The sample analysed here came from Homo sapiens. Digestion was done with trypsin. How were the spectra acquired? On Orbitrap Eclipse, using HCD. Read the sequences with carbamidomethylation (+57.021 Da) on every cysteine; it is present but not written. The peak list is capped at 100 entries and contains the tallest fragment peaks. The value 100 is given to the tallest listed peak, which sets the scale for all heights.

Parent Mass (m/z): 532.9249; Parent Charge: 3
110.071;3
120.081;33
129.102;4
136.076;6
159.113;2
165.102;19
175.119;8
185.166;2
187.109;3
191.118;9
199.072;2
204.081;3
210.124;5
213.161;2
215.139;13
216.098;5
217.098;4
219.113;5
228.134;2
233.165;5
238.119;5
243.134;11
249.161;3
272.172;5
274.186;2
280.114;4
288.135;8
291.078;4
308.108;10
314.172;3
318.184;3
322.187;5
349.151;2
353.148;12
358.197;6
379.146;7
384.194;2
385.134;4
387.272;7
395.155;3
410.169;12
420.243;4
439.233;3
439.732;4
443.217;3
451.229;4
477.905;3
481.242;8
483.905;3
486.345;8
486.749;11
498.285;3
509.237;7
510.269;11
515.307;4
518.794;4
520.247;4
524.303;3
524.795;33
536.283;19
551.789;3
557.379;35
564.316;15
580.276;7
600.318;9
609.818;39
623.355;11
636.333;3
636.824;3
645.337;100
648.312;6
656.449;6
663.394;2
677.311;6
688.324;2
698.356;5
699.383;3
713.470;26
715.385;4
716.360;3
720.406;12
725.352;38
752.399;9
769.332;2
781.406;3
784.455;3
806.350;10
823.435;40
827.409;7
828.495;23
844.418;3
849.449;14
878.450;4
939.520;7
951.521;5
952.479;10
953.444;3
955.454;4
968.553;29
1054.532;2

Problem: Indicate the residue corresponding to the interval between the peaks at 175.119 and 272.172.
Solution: The gap equals 97.053 and corresponds to proline (P), which has a residue mass of 97.053.

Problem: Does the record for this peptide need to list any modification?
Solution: No.

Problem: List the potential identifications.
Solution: FCAFVQEAESRPR 99%

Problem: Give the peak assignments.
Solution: Imm-F 120.08 | y1 175.12 | y2 272.17 | a2 280.11 | b2 308.11 | AFV internal 318.18 | y6^2 358.20 | b3 379.15 | y12^3 483.91 | y8^2 486.75 | y4-NH3 498.29 | y4 515.31 | y9^2 536.28 | y10^2 609.82 | y11-H2O^2 636.33 | y11-NH3^2 636.82 | y11^2 645.34 | y6-NH3 698.36 | y6 715.39 | y12^2 725.35 | y7-NH3 827.41 | y8-NH3 955.45 | y9-NH3 1054.53